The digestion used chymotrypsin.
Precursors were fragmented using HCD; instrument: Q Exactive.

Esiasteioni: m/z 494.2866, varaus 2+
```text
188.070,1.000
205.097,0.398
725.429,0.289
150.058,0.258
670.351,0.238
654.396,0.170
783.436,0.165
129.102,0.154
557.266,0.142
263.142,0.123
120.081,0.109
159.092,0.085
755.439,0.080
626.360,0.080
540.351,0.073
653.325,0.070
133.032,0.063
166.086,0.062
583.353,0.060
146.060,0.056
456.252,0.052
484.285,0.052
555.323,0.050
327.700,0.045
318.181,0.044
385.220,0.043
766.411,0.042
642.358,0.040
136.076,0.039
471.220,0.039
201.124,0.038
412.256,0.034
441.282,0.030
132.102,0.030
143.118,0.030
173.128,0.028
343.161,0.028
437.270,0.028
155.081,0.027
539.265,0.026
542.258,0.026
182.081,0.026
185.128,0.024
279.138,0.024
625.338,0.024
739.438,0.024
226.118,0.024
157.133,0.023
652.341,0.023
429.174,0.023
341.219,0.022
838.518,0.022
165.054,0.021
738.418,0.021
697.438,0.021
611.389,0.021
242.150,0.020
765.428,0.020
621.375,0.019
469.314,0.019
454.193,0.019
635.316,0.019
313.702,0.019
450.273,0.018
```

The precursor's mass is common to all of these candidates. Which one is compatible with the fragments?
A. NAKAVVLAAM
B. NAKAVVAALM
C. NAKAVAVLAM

Candidate B: NAKAVVAALM.

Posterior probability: 99%
Peak identities: 150.06: y1, 242.15: VAA internal, 263.14: y2, 327.70: b7^2, 341.22: AVVA internal, 385.22: b4, 437.27: y9^2, 484.29: b5, 583.35: b6, 654.40: b7, 697.44: a8, 725.43: b8, 838.52: b9